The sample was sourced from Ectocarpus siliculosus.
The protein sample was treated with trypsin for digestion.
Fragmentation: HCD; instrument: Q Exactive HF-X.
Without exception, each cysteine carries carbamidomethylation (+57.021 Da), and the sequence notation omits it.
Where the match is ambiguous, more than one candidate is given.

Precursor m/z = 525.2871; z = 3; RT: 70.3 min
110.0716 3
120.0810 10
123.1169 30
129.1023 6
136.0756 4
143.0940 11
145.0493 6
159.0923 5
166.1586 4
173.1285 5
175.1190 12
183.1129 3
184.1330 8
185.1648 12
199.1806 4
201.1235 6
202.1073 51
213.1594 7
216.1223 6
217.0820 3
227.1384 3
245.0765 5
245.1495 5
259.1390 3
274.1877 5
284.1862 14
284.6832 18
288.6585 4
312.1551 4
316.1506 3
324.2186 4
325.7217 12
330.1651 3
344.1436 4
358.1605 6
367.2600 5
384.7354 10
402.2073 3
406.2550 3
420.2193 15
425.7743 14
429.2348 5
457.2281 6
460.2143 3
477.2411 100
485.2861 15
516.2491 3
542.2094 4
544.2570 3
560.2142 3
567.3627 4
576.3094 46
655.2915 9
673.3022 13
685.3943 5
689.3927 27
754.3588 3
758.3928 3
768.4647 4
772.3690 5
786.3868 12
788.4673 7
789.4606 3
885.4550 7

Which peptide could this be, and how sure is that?
LSEVDEIVLVGGSTR [confident]

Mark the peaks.
175.1190 -> y1, 420.2193 -> y4, 477.2411 -> y5, 576.3094 -> y6, 288.6585 -> y6^2, 689.3927 -> y7, 788.4673 -> y8, 201.1235 -> b2, 330.1651 -> b3, 429.2348 -> b4, 544.2570 -> b5, 673.3022 -> b6, 786.3868 -> b7, 885.4550 -> b8, 259.1390 -> y2-NH3, 402.2073 -> y4-H2O, 460.2143 -> y5-NH3, 183.1129 -> b2-H2O, 312.1551 -> b3-H2O, 655.2915 -> b6-H2O, 173.1285 -> a2, 758.3928 -> a7, 185.1648 -> internal IV-CO, 213.1594 -> internal IV, 217.0820 -> internal SE, 245.0765 -> internal DE, 316.1506 -> internal SEV, 344.1436 -> internal EVD, 358.1605 -> internal DEI, 457.2281 -> internal VDEI